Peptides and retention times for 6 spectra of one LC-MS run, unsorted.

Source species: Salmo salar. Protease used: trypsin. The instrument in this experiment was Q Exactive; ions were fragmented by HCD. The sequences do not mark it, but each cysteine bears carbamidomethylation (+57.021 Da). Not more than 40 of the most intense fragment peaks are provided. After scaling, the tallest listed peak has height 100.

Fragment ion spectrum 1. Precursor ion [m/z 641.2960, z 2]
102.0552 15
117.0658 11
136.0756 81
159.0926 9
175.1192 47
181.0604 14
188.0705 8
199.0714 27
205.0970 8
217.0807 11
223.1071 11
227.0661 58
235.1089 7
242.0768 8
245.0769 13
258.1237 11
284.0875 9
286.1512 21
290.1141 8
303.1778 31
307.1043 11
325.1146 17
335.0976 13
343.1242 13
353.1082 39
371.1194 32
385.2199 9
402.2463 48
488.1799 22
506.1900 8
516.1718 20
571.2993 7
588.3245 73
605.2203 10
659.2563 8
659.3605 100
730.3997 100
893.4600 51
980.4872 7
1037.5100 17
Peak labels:
y1	175.1192
y2	303.1778
y3	402.2463
y4	588.3245
y5	659.3605
y6	730.3997
y7	893.4600
y8	980.4872
y9	1037.5100
b2	245.0769
y2-NH3	286.1512
y3-NH3	385.2199
y4-NH3	571.2993
b2-H2O	227.0661
b3-H2O	284.0875
b4-H2O	371.1194
b6-H2O	605.2203
a1	102.0552
a2	217.0807
internal YA	235.1089
internal AW	258.1237
Imm-Y	136.0756
Imm-W	159.0926
Peptide candidates:
* EDGSYAAWVQR (99%)
RT: 29.6 min

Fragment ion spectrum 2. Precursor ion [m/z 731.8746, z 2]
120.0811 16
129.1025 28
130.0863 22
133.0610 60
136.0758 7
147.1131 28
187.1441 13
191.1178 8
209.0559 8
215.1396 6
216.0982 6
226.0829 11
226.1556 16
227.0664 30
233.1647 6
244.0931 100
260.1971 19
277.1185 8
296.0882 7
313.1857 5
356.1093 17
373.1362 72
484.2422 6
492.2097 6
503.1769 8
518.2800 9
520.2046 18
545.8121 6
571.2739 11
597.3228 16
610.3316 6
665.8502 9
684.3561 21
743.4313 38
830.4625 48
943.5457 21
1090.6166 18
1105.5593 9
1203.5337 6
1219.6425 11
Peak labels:
y1	147.1131
y2	260.1971
y4	518.2800
y6	743.4313
y7	830.4625
y8	943.5457
y9	1090.6166
y9++	545.8121
y10++	610.3316
b2	244.0931
b3	373.1362
b4	520.2046
y1-H2O	129.1025
y1-NH3	130.0863
y11-NH3++	665.8502
b2-H2O	226.0829
b2-NH3	227.0664
b3-NH3	356.1093
b4-NH3	503.1769
a2	216.0982
a4	492.2097
internal PK	226.1556
internal EF	277.1185
internal SPK	313.1857
internal PKEE	484.2422
internal PKEEI	597.3228
Imm-F	120.0811
Peptide candidates:
* DQEFISPKEEIK (99%)
RT: 25.1 min

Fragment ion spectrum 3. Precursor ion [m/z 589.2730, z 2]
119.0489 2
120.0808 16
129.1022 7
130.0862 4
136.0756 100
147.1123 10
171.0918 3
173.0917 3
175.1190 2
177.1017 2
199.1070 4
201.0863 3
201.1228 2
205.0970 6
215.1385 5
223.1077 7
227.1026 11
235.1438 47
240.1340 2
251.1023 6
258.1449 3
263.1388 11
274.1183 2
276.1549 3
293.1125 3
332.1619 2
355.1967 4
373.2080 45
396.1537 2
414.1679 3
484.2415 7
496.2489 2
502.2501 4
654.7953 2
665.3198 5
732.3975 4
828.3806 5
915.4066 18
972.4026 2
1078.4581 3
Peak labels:
y1	147.1123
y2	276.1549
y3	373.2080
y4	502.2501
y5	665.3198
y6	828.3806
y7	915.4066
b2	263.1388
y1-H2O	129.1022
y1-NH3	130.0862
y2-H2O	258.1449
y3-H2O	355.1967
y4-H2O	484.2415
b3-H2O	332.1619
a2	235.1438
internal EP-CO	199.1070
internal YS-CO	223.1077
internal EP	227.1026
internal YS	251.1023
internal YE	293.1125
internal YSY-H2O	396.1537
internal YSY	414.1679
Imm-Y	136.0756
Peptide candidates:
* VYSYYEPEK (99%)
RT: 20.9 min

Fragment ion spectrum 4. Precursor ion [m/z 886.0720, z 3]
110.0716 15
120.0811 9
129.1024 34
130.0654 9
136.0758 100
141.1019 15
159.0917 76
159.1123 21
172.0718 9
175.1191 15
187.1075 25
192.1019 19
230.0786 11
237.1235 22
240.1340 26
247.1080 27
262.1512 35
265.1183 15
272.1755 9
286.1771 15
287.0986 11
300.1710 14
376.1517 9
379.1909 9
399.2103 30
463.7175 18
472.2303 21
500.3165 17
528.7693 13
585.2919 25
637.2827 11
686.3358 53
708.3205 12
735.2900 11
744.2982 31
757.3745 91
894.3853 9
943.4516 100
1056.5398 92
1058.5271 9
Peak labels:
y1	175.1191
y2	262.1512
y3	399.2103
y4	585.2919
y5	686.3358
y6	757.3745
y6++	379.1909
y7	943.4516
y7++	472.2303
y8	1056.5398
y8++	528.7693
b2	265.1183
b5	637.2827
b6	708.3205
b8	894.3853
b14++	744.2982
y7-NH3++	463.7175
b2-H2O	247.1080
b3-H2O	376.1517
b14-H2O++	735.2900
a2	237.1235
internal NG	172.0718
internal DN	230.0786
internal IW-CO	272.1755
internal DNG	287.0986
internal IW	300.1710
Imm-H	110.0716
Imm-Y	136.0758
Imm-W	159.0917
Peptide candidates:
* YTEKDAGESGYDNGIIWATWHSR (99%)
RT: 37.7 min

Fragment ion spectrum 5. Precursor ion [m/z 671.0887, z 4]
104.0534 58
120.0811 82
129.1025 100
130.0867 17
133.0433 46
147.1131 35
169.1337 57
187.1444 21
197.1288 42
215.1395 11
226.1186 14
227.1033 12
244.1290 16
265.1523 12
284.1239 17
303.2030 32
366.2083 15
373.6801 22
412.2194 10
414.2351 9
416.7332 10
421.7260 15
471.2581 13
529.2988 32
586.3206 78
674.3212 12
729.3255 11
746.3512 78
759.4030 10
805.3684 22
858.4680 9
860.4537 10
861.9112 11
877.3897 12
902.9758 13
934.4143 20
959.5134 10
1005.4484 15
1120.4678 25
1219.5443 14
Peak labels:
y1	147.1131
y3	303.2030
y5	529.2988
y5++	265.1523
y6	586.3206
y7	746.3512
y7++	373.6801
y8	877.3897
y9	934.4143
y10	1005.4484
y11	1120.4678
y12	1219.5443
y13++	674.3212
y15++	805.3684
y16++	861.9112
b2	197.1288
b8	858.4680
b9	959.5134
b17++	902.9758
y1-H2O	129.1025
y1-NH3	130.0867
y4-H2O	414.2351
y7-NH3	729.3255
b9-H2O++	471.2581
a2	169.1337
internal TL-CO	187.1444
internal TL	215.1395
internal PE	227.1033
internal DK	244.1290
internal GPE	284.1239
Imm-M	104.0534
Imm-F	120.0811
Imm-C(cam)	133.0433
Peptide candidates:
* VPVKEGTFTLFDKVDAGMCGPEGVK (99%)
RT: 40.0 min

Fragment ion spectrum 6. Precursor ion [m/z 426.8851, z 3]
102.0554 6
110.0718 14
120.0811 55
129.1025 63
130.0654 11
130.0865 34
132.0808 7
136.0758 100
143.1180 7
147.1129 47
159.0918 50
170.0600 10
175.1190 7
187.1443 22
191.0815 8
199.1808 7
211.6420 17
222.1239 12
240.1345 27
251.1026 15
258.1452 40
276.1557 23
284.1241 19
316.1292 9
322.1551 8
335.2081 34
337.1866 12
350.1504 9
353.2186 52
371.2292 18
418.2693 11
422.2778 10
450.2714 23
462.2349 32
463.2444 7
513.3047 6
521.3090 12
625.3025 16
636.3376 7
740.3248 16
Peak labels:
y1	147.1129
y2	276.1557
y3	462.2349
y4	625.3025
y5	740.3248
b2	258.1452
b3	371.2292
y1-H2O	129.1025
y1-NH3	130.0865
b2-H2O	240.1345
b3-H2O	353.2186
b4-H2O	450.2714
b5-H2O	521.3090
b6-H2O	636.3376
a1	102.0554
internal PAD	284.1241
internal WE	316.1292
internal YW-CO	322.1551
internal YW	350.1504
Imm-Y	136.0758
Imm-W	159.0918
Peptide candidates:
* EKLPADYWEK (99%)
RT: 25.2 min